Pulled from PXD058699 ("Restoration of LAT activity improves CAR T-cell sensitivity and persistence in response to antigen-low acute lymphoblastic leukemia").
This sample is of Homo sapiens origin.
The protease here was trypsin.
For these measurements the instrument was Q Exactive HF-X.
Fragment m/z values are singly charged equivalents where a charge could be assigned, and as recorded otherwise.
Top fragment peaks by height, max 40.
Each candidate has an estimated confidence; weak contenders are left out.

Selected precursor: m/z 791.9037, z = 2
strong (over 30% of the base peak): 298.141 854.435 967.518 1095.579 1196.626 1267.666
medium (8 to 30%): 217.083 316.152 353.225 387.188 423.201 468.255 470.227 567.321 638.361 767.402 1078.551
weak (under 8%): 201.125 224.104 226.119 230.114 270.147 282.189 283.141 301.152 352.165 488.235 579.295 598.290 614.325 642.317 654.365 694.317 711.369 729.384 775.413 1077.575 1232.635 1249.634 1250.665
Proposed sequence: DTVATQLSEAVDATR[Label:13C(6)]
P(correct): 0.99
Molecular formula: C58[13C]6H109N19O27 | Monoisotopic mass: 1581.7942 Da | Precursor error: -0.8 ppm | Matched intensity: 89% | Bonds covered: 12 of 14 | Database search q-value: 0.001
Interpreted peaks: 282.189 (y2+) | 353.225 (y3+) | 468.255 (y4+) | 567.321 (y5+) | 638.361 (y6+) | 767.402 (y7+) | 854.435 (y8+) | 967.518 (y9+) | 1095.579 (y10+) | 1196.626 (y11+) | 1267.666 (y12+) | 217.083 (b2+) | 316.152 (b3+) | 387.188 (b4+) | 488.235 (b5+) | 729.384 (b7+) | 1077.575 (y10-H2O+) | 1078.551 (y10-NH3+) | 298.141 (b3-H2O+) | 470.227 (b5-H2O+) | 598.290 (b6-H2O+) | 711.369 (b7-H2O+) | 201.125 (internal TV) | 230.114 (internal TQ) | 283.141 (internal ATQ-H2O) | 301.152 (internal ATQ)